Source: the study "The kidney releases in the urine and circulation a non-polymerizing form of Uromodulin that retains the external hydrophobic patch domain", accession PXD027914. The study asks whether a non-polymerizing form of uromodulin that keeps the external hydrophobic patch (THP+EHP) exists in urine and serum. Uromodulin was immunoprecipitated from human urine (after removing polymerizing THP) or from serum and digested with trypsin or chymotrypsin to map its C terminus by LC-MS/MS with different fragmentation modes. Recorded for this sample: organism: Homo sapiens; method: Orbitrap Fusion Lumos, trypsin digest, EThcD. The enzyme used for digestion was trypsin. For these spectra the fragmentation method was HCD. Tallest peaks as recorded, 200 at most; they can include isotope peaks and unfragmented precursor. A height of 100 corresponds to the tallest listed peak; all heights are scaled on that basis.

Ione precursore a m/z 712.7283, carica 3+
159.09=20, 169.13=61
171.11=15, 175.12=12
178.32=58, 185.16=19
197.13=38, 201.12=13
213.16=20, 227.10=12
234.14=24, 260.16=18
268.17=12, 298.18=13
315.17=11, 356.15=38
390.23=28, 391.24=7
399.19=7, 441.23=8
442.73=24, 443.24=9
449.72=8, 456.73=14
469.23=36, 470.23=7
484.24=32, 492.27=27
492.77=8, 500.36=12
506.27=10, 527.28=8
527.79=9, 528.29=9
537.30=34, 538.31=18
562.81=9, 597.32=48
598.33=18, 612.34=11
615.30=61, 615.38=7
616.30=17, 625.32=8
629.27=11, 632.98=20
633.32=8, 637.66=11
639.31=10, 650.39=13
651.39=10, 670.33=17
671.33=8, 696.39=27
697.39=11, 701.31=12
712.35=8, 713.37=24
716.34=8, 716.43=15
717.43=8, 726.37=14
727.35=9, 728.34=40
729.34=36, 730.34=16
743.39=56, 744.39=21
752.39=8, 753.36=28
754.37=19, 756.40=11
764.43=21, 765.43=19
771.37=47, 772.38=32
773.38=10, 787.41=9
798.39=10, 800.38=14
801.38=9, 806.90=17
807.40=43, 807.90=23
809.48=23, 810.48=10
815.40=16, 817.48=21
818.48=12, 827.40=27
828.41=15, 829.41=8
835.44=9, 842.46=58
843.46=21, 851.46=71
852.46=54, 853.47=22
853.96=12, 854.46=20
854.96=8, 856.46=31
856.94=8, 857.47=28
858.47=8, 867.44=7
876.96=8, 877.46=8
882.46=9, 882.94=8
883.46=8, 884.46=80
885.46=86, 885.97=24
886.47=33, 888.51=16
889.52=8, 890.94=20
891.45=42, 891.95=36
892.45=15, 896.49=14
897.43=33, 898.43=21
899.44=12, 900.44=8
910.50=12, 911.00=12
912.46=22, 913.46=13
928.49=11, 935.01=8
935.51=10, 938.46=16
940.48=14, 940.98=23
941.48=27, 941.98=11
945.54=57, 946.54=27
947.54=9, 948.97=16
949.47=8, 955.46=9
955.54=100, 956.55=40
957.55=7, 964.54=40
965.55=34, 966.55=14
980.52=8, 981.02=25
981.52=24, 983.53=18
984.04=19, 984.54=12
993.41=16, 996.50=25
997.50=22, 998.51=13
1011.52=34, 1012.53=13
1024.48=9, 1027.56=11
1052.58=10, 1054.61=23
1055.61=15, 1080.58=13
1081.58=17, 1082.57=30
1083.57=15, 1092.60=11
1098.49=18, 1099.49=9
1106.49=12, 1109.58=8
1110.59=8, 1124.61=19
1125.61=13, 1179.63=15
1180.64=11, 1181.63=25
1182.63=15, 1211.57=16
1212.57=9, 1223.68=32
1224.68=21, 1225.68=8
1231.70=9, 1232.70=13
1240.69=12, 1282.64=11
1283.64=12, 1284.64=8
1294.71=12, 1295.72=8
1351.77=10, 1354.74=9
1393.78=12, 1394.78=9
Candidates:
* GLPVTADKNWVIVKPEEIQ [99%]
Formula: C98H158N24O29
Precursor error: +0.2 ppm
Termini: one end was not made by the enzyme
Order not shown by the fragments: G1-L2, V4-K8, P15-E17, I18-Q19
What each peak is: 260.16 [y2 +IQ], 615.30 [y5 +PEE], 743.39 [y6 +K], 842.46 [y7 +V], 955.54 [y8 +I], 1054.61 [y9 +V], 1240.69 [y10 +W], 1354.74 [y11 +N], 935.01 [y16++], 983.53 [y17++ +P], 171.11 [b2 +GL], 268.17 [b3 +P], 896.49 [b9], 1082.57 [b10 +W], 1181.63 [b11 +V], 1294.71 [b12 +I], 1393.78 [b13 +V], 1223.68 [y10-NH3], 612.34 [y10-NH3++], 876.96 [y15-NH3++], 764.43 [b8-H2O], 298.18 [int. PVT], 315.17 [int. ADK], 356.15 [int. PEE], 469.23 [int. PEEI], 484.24 [int. KPEE], 528.29 [int. KNWV], 159.09 [Imm-W], 470.23 [int. PEEI isotope], 616.30 [y5 isotope], 744.39 [y6 isotope], 765.43 [b8-H2O isotope], 843.46 [y7 isotope], 877.46 [y15-NH3++ isotope], 935.51 [y16++ isotope], 956.55 [y8 isotope], 957.55 [y8 2nd isotope], 984.04 [y17++ isotope], 984.54 [y17++ 2nd isotope], 1055.61 [y9 isotope], 1083.57 [b10 isotope], 1182.63 [b11 isotope], 1224.68 [y10-NH3 isotope], 1225.68 [y10-NH3 2nd isotope], 1295.72 [b12 isotope], 1394.78 [b13 isotope]